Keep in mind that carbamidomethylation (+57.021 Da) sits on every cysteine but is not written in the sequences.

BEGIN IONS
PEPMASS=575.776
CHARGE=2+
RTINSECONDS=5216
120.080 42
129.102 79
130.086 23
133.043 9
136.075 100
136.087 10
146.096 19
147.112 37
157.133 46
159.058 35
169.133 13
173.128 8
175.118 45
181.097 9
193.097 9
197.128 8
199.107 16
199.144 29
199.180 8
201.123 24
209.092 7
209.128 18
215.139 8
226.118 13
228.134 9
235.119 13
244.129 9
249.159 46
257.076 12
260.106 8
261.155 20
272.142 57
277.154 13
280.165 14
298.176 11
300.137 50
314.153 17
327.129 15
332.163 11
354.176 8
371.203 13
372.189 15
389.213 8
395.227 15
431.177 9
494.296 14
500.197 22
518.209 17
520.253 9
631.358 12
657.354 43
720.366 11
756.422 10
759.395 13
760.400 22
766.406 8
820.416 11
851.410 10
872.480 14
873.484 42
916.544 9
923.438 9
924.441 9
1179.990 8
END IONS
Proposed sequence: [Delta:H(2)C(2)]-LCMSLMQNK (prob. 90%)
Share of listed intensity explained: 33%
Cleavages seen: 7 of 8
Protein match: 26S proteasome non-ATPase regulatory subunit 1 (PSMD1, Q99460)
Protein's organism: Homo sapiens
Measured neutral mass: 1149.537 Da
Order not fixed by the main ion series: L1-C2
Interpreted peaks:
* 147.11 = y1
* 261.16 = y2
* 389.21 = y3
* 520.25 = y4
* 720.37 = y6
* 851.41 = y7
* 300.14 = b2
* 431.18 = b3
* 518.21 = b4
* 129.10 = y1-H2O
* 130.09 = y1-NH3
* 244.13 = y2-NH3
* 371.20 = y3-H2O
* 372.19 = y3-NH3
* 500.20 = b4-H2O
* 272.14 = a2
* 314.15 = int(MSL-H2O)
* 332.16 = int(MSL)
* 133.04 = imm. C(cam)

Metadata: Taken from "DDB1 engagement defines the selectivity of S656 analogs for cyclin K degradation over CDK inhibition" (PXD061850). Species: Homo sapiens. The study characterises S656, a molecular glue degrader that drives CRL4-dependent degradation of cyclin K, found in a phenotypic screen of primary acute myeloid leukemia specimens. Whole-proteome mass spectrometry compared OCI-AML5 cells treated for 5 hours with 8 µM S656 or DMSO vehicle in biological triplicate. OCI-AML5 cells treated with DMSO or 8 µM S656 for 5 h, lysed in Triton X-100 buffer, trypsin digested; Q Exactive HF with FAIMS stepping six compensation voltages, m/z 540-661 window; PEAKS X Pro and DEP analysis. The sample: strain: OCI-AML5; material: cells. Digest: trypsin. Fragmentation was carried out by HCD, with Q Exactive HF as the instrument.